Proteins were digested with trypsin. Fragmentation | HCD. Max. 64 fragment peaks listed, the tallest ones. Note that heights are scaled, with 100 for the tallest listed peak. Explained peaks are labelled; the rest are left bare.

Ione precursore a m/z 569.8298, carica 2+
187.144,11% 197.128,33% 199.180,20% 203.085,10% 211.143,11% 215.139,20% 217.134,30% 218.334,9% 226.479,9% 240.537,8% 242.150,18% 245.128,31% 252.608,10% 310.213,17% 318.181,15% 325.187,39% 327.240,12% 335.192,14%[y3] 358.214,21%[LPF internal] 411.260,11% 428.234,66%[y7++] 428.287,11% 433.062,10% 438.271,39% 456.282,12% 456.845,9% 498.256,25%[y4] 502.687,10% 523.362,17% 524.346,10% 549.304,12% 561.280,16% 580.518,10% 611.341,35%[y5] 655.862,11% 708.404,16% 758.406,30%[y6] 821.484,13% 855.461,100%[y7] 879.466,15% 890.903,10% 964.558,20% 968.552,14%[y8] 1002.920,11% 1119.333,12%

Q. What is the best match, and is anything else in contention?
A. LGLPFIYSTK (0.99)

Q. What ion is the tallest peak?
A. m/z 855.461, ion y7, the last 7 residues (PFIYSTK), charge 1+.

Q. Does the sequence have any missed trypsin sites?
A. None were missed.

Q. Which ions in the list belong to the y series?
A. y3, y4, y5, y6, y7 and y8.

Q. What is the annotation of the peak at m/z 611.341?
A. The identity of the m/z 611.341 peak is y5: the last 5 residues (IYSTK), charge 1+.